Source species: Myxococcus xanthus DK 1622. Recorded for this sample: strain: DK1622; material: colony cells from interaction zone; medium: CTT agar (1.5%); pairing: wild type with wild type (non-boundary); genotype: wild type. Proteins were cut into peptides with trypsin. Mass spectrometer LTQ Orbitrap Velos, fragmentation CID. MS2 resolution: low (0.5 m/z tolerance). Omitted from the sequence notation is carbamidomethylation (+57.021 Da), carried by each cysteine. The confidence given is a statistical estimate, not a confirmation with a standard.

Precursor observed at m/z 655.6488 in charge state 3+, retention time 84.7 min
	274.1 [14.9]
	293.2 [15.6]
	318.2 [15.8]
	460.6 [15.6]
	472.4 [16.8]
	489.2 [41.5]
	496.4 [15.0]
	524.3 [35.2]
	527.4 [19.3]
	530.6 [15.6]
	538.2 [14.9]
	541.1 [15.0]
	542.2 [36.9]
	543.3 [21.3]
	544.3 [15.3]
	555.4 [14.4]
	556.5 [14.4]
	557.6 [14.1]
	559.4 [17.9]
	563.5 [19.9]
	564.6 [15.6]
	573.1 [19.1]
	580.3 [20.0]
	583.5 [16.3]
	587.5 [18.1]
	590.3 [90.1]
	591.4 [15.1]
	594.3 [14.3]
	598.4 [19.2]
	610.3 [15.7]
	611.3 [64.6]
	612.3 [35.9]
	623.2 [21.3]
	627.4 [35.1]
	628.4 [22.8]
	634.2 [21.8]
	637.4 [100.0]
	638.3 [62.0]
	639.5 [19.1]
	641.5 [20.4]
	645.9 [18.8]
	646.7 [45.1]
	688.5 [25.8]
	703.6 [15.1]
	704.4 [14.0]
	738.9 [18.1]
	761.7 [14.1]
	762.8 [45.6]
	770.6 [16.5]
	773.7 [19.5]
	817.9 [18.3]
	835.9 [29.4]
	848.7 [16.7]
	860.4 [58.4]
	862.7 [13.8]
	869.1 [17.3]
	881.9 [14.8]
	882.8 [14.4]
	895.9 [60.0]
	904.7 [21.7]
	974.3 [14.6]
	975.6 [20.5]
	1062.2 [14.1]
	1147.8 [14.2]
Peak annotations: 274.1 y2 +VR | 489.2 y4 +SQ | 590.3 y5 +T | 703.6 y6 +L | 904.7 y8 +SN | 975.6 y9 +A | 869.1 y16^2+ | 559.4 b5 | 688.5 b13^2+ | 738.9 b14^2+ +T | 895.9 b17^2+ +SQV | 542.2 b5-NH3 | 591.4 y5 isotope
Sequence: DLTDNVNSMASNLTSQVR - 99%
Modifications: none
Calculated mass: 1963.9269 Da
Intensity explained: 25%
Bond coverage: 9 of 17
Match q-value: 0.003
Source protein: histidine kinase (MXAN_0712, Q1DEE3)
Observed mass: 1963.925 Da
Order taken from the database: D1-L2, T3-N5, V6-M9, S11-N12, S15-Q16